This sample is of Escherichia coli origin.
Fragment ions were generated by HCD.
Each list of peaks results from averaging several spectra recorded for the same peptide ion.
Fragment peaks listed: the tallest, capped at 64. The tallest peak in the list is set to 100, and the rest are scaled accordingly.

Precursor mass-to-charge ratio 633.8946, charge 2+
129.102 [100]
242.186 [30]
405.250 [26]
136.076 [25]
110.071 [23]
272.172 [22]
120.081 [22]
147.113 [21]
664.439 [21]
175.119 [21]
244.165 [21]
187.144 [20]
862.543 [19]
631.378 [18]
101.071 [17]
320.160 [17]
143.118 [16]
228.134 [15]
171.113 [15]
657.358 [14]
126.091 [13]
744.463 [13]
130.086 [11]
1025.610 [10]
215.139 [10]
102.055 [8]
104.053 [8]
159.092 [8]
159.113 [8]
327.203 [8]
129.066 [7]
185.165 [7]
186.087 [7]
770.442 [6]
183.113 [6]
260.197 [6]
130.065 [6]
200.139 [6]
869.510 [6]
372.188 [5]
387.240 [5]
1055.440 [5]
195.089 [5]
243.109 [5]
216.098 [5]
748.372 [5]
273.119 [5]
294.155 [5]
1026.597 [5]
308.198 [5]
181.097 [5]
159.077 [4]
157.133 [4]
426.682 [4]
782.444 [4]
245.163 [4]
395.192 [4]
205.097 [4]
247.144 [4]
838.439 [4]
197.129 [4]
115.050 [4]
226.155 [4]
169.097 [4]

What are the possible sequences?
LKYPTPPIIPK
Estimated confidence: 0.99

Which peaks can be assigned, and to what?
{"y(1)-H2O": 129.102, "b(2)": 242.186, "b(3)": 405.250, "Y immonium": 136.076, "y(1)": 147.113, "y(6)": 664.439, "y(2)": 244.165, "y(8)": 862.543, "y(1)-NH3": 130.086, "y(9)": 1025.610, "b(3)-H2O": 387.240, "y(9) 13C": 1026.597, "int PPI": 308.198, "y(2)-H2O": 226.155}

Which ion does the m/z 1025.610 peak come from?
m/z 1025.610: y(9), the last 9 residues (YPTPPIIPK), charge 1+.

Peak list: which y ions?
y1, y2, y6, y8 and y9.

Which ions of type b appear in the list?
b2 and b3.

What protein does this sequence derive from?
Superoxide oxidase CybB (cybB, P0ABE5), residues 64 to 74.